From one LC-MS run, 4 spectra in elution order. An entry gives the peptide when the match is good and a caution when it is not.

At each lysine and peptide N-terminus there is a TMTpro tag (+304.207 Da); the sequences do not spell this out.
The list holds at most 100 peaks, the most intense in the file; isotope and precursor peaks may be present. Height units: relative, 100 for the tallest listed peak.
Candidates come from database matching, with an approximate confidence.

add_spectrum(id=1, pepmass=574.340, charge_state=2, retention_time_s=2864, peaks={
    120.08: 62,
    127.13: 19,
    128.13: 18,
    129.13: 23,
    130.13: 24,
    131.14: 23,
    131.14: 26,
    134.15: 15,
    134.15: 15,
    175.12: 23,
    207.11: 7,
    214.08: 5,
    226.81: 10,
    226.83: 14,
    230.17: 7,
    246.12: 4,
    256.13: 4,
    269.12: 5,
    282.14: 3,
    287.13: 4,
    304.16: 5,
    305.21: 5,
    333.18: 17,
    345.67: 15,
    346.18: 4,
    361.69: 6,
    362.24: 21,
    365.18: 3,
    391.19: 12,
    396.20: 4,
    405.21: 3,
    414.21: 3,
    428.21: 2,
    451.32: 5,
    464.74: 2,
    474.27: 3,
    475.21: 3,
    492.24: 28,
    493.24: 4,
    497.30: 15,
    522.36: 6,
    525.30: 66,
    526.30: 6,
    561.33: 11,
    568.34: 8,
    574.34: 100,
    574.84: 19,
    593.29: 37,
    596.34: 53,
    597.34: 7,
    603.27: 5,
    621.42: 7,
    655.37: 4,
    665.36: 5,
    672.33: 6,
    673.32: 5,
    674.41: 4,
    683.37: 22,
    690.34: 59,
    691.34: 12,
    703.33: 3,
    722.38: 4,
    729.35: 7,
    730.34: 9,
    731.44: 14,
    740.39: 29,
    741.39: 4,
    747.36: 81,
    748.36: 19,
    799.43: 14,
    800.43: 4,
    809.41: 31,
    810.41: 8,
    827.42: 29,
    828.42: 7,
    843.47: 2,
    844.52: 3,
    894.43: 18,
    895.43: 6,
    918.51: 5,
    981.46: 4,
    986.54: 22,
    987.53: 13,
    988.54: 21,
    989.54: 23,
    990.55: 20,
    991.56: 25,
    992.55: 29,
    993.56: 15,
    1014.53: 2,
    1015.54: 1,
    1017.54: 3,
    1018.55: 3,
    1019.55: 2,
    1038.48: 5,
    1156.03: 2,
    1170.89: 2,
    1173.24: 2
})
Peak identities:
| m/z | ion |
|---|---|
| 175.12 | y1 +R |
| 304.16 | y2 +E |
| 474.27 | y4 +GI |
| 362.24 | b1 +G |
| 561.33 | b4 +AGA |
| 674.41 | b5 +L |
| 731.44 | b6 +G |
| 844.52 | b7 +I |
| 287.13 | y2-NH3 |
| 574.34 | p^2+ |
| 305.21 | tag ion |
| 127.13 | tag reporter |
| 128.13 | tag reporter |
| 129.13 | tag reporter |
| 130.13 | tag reporter |
| 131.14 | tag reporter |
| 131.14 | tag reporter |
| 134.15 | tag reporter |
| 134.15 | tag reporter |
| 574.84 | p^2+ iso1 |
Best hit: GAGALGIER [0.70] / GAGAIGIER [0.15] / something unlisted [0.15]
Likely interfering peptide: GYASGSFGPTTSER, 3+, precursor 574.29. Ions: y3 391.19, y4 492.24, b2 525.30, y5 593.29, b3 596.34, b4 683.37, y6 690.34, b5 740.39, y7 747.36, b6 827.42, y8 894.43, y9 981.46, y10 1038.48

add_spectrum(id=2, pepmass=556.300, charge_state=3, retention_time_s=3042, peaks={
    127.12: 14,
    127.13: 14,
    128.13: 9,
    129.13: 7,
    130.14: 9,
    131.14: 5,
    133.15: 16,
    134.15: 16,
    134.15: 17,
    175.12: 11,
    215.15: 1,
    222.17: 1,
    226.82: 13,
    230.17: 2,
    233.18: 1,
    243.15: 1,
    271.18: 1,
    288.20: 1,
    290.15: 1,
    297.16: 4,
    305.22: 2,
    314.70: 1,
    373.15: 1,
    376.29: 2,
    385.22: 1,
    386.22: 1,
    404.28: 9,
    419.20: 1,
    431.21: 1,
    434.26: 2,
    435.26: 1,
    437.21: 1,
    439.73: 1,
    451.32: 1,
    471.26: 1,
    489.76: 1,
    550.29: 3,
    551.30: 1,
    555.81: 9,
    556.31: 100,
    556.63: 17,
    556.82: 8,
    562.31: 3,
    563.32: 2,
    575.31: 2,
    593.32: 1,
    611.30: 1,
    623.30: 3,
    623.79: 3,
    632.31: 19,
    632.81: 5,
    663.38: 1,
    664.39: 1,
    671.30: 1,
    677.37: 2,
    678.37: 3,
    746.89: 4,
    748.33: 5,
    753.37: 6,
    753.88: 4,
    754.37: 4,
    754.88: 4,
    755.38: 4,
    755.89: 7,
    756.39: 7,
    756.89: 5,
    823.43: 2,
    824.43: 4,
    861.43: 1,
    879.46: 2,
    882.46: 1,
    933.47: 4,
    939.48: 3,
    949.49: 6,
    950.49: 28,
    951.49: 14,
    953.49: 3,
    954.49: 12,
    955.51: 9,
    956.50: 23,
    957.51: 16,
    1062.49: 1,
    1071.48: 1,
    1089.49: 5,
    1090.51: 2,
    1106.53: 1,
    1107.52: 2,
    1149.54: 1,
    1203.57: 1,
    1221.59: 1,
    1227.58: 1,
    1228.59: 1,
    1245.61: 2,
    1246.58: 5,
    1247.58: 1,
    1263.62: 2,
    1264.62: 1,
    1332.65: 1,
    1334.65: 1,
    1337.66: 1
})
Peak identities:
| m/z | ion |
|---|---|
| 175.12 | y1 +R |
| 290.15 | y2 +D |
| 437.21 | y3 +F |
| 593.32 | y4 +R |
| 297.16 | y4^2+ |
| 439.73 | y7^2+ +LGD |
| 1263.62 | y12 |
| 632.31 | y12^2+ |
| 404.28 | b1 +V |
| 746.89 | b12^2+ |
| 419.20 | y3-H2O |
| 575.31 | y4-H2O |
| 748.33 | y6-NH3 |
| 431.21 | y7-NH3^2+ |
| 1062.49 | y10-NH3 |
| 1246.58 | y12-NH3 |
| 623.30 | y12-H2O^2+ |
| 623.79 | y12-NH3^2+ |
| 376.29 | a1 |
| 550.29 | p-H2O^3+ |
| 305.22 | tag ion |
| 127.12 | tag reporter |
| 127.13 | tag reporter |
| 128.13 | tag reporter |
| 129.13 | tag reporter |
| 130.14 | tag reporter |
| 131.14 | tag reporter |
| 133.15 | tag reporter |
| 134.15 | tag reporter |
| 134.15 | tag reporter |
| 632.81 | y12^2+ iso1 |
| 1247.58 | y12-NH3 iso1 |
| 1264.62 | y12 iso1 |
Best hit: VPSGGSLGDRFDR [0.85] / something unlisted [0.15]
Modifications: only the fixed ones | Calculated mass: 1665.8759 Da | Species: Bdellovibrio bacteriovorus | Order taken from the database: P2-S6, L7-D9

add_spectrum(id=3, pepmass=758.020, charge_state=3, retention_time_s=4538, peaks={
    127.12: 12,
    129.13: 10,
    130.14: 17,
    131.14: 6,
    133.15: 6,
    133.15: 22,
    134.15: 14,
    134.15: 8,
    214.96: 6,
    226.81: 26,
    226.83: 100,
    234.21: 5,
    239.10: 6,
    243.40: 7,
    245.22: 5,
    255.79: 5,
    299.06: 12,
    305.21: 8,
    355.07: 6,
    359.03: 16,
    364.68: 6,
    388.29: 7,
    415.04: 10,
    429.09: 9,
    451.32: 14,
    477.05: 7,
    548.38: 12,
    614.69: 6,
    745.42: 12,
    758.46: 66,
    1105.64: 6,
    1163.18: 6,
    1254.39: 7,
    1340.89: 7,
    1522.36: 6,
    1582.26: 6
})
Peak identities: none made
Best hit: no peptide assigned

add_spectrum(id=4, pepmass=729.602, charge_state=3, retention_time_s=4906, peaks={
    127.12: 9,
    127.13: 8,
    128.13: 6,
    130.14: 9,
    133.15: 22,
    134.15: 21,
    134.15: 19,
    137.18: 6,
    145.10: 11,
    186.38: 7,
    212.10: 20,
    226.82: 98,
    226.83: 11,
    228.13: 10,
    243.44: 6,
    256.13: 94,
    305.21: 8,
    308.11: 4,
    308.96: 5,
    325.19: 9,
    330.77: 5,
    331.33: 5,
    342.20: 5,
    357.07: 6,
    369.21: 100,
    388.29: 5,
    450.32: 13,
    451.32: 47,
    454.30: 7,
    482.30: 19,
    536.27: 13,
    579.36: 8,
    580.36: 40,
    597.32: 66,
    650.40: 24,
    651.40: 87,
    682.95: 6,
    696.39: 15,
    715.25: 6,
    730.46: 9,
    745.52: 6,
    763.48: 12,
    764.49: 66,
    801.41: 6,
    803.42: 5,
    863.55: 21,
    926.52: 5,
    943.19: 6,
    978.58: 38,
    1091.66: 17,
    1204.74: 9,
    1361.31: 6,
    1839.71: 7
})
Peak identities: none made
Best hit: not identified

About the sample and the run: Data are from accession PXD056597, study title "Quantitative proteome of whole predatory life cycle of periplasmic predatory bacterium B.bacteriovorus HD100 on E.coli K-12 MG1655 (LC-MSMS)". In terms of species, the sample is from Bdellovibrio bacteriovorus HD100. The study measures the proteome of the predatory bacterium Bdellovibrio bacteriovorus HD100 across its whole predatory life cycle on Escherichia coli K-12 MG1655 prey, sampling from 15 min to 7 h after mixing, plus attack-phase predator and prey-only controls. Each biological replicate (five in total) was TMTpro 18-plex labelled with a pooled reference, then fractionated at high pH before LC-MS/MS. Sample details: strain: HD100 and K-12 MG1655; material: cell pellet; genotype: wild type; medium: Ca/HEPES buffer. Digested with trypsin. Instrument of acquisition: Orbitrap Fusion Lumos.